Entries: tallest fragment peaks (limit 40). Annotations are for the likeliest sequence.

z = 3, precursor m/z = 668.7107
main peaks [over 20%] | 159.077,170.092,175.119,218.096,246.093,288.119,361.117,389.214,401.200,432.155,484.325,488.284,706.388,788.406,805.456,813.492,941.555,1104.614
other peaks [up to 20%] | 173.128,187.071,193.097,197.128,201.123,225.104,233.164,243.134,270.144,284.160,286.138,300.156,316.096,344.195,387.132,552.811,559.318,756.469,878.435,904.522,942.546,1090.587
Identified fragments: 175.119 = y1, 484.325 = y4, 756.469 = y6, 813.492 = y7, 941.555 = y8, 1104.614 = y9, 552.811 = y9++, 159.077 = b2, 288.119 = b3, 401.200 = b4, 300.156 = GEL internal
Best candidate: TGELVVTSLYQGSK(cam)PLVR, 75%

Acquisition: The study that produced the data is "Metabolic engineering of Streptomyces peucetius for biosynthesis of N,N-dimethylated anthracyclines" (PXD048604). Material from Streptomyces peucetius subsp. caesius was analysed. The digest was prepared with trypsin. The spectra come from Q Exactive HF, and fragmentation was by HCD.